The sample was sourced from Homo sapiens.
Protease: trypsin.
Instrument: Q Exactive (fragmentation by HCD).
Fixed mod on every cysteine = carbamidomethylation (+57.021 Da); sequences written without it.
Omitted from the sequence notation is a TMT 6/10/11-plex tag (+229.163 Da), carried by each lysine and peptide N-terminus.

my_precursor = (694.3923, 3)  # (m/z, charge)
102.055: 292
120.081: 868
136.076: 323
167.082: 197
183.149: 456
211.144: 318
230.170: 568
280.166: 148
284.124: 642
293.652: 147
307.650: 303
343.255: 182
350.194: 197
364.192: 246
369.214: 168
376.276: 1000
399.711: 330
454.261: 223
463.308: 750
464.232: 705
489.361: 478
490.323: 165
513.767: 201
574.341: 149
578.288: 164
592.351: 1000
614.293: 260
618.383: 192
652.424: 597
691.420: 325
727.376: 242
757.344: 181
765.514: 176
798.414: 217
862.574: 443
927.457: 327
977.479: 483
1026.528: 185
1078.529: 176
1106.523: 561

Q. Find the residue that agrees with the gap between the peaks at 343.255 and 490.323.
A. The residue mass of phenylalanine (F) is 147.068, which matches the gap of 147.068.

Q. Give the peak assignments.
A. 102.055 [Imm-E] | 120.081 [Imm-F] | 136.076 [Imm-Y] | 230.170 [whole tag] | 343.255 [b1] | 376.276 [y1] | 489.361 [y2] | 490.323 [b2] | 618.383 [b3] | 652.424 [y3] | 765.514 [y4] | 977.479 [b6] | 1078.529 [a7] | 1106.523 [b7]

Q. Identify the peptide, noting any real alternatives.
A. LFQEDDEIPLYLK
Estimated confidence: secure, 99%
Close rivals: n/a

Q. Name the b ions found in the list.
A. b1, b2, b3, b6 and b7.